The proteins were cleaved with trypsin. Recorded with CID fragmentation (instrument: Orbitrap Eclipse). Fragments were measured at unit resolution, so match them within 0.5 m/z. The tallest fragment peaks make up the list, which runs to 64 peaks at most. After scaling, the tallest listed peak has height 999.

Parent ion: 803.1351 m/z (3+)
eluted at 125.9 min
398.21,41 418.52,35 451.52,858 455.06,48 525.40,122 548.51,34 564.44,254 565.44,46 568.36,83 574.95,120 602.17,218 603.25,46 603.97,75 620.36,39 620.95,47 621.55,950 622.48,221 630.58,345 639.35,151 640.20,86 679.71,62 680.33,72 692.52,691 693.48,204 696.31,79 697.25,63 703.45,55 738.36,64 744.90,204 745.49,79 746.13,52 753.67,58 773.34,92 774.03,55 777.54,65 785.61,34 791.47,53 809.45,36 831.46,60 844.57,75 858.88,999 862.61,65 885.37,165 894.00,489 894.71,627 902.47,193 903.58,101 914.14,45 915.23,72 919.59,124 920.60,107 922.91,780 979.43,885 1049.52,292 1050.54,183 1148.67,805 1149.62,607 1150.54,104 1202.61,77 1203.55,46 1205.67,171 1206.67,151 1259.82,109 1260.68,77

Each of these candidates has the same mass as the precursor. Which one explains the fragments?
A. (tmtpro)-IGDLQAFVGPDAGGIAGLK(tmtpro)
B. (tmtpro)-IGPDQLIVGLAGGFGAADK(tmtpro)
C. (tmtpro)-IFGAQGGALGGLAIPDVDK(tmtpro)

The answer is A.

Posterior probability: 0.99
Fragment matches: 858.88 b15²⁺; 621.55 y3; 979.43 b18²⁺; 451.52 y1; 1148.67 b8; 922.91 b17²⁺; 692.52 y4; 1149.62 b8 M+1; 894.00 b16²⁺; 630.58 y11²⁺; 1049.52 b7; 564.44 y2; 622.48 y3 M+1; 602.17 y10²⁺; 693.48 y4 M+1; 902.47 b6; 1050.54 b7 M+1; 1205.67 b9; 1206.67 b9 M+1; 919.59 y7; 525.40 b7²⁺; 574.95 b8²⁺; 1259.82 y11; 903.58 b6 M+1; 773.34 b13²⁺; 1260.68 y11 M+1; 1202.61 y10; 862.61 y6; 831.46 b5; 753.67 y13²⁺; 703.45 b4; 565.44 y2 M+1; 1203.55 y10 M+1